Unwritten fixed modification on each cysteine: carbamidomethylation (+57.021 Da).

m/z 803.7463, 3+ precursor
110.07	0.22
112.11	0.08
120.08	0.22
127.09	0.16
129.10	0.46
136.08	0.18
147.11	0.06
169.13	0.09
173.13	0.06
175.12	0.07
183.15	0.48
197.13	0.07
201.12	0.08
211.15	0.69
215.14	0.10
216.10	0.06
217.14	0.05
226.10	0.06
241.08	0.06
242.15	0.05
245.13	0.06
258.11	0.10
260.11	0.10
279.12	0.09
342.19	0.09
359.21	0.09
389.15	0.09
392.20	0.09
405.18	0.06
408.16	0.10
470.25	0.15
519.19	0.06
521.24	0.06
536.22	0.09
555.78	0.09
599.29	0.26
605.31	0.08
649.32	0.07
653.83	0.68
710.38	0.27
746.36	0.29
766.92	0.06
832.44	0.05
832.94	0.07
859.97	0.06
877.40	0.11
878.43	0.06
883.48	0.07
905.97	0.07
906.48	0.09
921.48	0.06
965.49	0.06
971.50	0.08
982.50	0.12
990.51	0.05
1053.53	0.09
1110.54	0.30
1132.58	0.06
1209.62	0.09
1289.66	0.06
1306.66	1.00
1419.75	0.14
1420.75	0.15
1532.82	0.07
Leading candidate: [Delta:H(2)C(2)]-LAMQEFMILPVGASNFKEAMR
Chance of being right: 85%
Mods: an acetaldehyde adduct on the N-terminus; Calculated mass: 2408.2055 Da; Mass error: +4.8 ppm; Explained intensity: 75%; Organism: Pogona vitticeps; Measured neutral mass: 2408.217 Da
Fragment matches: 112.11 a1, 120.08 Imm-F, 169.13 int(PV-CO), 175.12 y1, 183.15 a2, 197.13 int(PV), 211.15 b2, 216.10 int(GAS), 217.14 int(MI-CO), 245.13 int(MI), 258.11 int(QE), 260.11 int(MQ), 279.12 int(FM), 342.19 b3, 389.15 int(MQE), 392.20 int(FMI), 405.18 int(QEF), 408.16 int(EFM), 470.25 b4, 521.24 int(EFMI), 536.22 int(MQEF), 555.78 y10^2+, 599.29 b5, 605.31 y11^2+, 653.83 y12^2+, 710.38 y13^2+, 746.36 b6, 766.92 y14^2+, 832.44 y15^2+, 832.94 y15^2+ M+1, 877.40 b7, 878.43 y7-NH3, 905.97 y16^2+, 906.48 y16^2+ M+1, 1053.53 y9, 1110.54 y10, 1209.62 y11, 1306.66 y12, 1419.75 y13, 1420.75 y13 M+1, 1532.82 y14

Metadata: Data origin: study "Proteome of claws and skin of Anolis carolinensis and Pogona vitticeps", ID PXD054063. The study covers Anolis carolinensis and Pogona vitticeps. Tissue lysed in urea/thiourea/CHAPSO/DTT at 70 °C, homogenized, reduced, alkylated, SP3 bead cleanup, trypsin/LysC digestion, SPE; nano-LC Ultimate 3000 with Orbitrap Exploris 480 and FAIMS. Sample conditions: material: back skin. The proteins underwent trypsin digestion. Note that the data were acquired on Orbitrap Exploris 480 with HCD fragmentation.